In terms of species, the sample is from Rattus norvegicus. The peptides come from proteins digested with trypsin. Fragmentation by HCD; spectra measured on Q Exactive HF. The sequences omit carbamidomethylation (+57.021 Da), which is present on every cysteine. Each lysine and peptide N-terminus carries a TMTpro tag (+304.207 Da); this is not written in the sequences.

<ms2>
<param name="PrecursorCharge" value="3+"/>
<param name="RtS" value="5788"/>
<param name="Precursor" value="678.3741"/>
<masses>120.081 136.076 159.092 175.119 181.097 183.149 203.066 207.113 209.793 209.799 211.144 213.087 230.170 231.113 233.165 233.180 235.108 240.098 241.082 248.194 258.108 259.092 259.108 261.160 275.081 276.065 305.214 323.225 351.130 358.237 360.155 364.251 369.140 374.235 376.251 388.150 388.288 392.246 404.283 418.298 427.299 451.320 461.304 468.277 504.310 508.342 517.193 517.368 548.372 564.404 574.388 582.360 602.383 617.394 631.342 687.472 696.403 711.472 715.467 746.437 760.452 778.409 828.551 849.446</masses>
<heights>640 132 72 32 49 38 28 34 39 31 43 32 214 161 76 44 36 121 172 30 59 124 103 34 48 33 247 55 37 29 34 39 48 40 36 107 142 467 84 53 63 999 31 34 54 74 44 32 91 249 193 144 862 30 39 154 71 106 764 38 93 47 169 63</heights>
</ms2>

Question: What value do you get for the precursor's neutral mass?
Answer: First m/z − 1.00728, then × 3: 2032.100 Da.

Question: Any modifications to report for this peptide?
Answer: Nope.

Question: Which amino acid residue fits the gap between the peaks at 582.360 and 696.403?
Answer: The residue mass of asparagine (N) is 114.043, which matches the gap of 114.043.

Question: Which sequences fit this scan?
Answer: SPLIIFSDCNMK (confident, 99%)

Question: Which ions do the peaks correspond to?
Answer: [(451.320, "y1"), (602.383, "b3"), (715.467, "b4"), (120.081, "imm(F)"), (392.246, "b1"), (305.214, "cleaved tag"), (574.388, "a3"), (828.551, "b5"), (687.472, "a4"), (582.360, "y2"), (233.165, "int. IF-CO"), (696.403, "y3"), (275.081, "int. CN"), (211.144, "int. PL"), (364.251, "a1"), (183.149, "int. PL-CO"), (235.108, "int. FS"), (261.160, "int. IF"), (207.113, "int. FS-CO"), (276.065, "int. DC"), (461.304, "a2"), (203.066, "int. SD")]

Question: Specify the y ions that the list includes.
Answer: y1, y2 and y3.

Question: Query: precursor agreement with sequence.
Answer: Calculated m/z 678.3734 implies an error of +1.1 ppm.

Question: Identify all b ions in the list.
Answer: b1, b3, b4 and b5.